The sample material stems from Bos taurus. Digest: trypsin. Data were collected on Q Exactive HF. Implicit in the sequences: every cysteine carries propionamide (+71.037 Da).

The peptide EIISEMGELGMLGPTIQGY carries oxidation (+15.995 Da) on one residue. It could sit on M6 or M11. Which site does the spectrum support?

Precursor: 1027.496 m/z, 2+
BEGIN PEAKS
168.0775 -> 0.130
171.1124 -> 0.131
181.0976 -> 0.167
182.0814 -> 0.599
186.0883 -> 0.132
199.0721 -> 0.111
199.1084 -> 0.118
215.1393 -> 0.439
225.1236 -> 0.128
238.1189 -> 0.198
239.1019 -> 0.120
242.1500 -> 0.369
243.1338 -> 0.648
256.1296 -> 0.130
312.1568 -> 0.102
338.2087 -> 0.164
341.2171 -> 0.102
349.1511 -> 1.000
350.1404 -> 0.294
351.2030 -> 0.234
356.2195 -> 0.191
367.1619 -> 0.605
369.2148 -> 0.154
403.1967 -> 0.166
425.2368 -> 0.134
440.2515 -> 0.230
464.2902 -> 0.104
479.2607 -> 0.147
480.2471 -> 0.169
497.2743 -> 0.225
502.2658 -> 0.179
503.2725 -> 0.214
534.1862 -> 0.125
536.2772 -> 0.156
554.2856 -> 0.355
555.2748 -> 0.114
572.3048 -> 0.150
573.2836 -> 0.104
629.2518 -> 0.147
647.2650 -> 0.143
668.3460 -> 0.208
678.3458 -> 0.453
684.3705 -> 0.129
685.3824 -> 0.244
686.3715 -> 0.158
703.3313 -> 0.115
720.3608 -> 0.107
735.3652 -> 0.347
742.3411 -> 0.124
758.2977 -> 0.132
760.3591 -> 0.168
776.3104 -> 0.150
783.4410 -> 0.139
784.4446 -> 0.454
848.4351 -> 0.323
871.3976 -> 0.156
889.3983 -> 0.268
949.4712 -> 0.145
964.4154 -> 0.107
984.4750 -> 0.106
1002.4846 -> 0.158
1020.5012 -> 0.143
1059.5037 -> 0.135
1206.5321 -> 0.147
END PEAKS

Ion evidence (b7 at 760.3591, b8 at 889.3983 and b9 at 1002.4846) fits M11, not M6. The modification is on M11: EIISEMGELGM[Oxidation]LGPTIQGY.

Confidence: 0.99
Peak identities: 182.08 [y1], 239.10 [y2], 367.16 [y3], 480.25 [y4], 678.35 [y6], 735.37 [y7], 243.13 [b2], 356.22 [b3], 703.33 [b6], 760.36 [b7], 889.40 [b8], 1002.48 [b9], 1059.50 [b10], 1206.53 [b11], 349.15 [y3-H2O], 350.14 [y3-NH3], 225.12 [b2-H2O], 338.21 [b3-H2O], 425.24 [b4-H2O], 554.29 [b5-H2O], 742.34 [b7-H2O], 871.40 [b8-H2O], 984.48 [b9-H2O], 215.14 [a2], 171.11 [internal LG], 181.10 [internal PT-H2O], 186.09 [internal QG], 199.11 [internal PT], 238.12 [internal GPT-H2O], 242.15 [internal IQ], 256.13 [internal GPT], 369.21 [internal LGPT], 440.25 [internal PTIQ], 497.27 [internal PTIQG]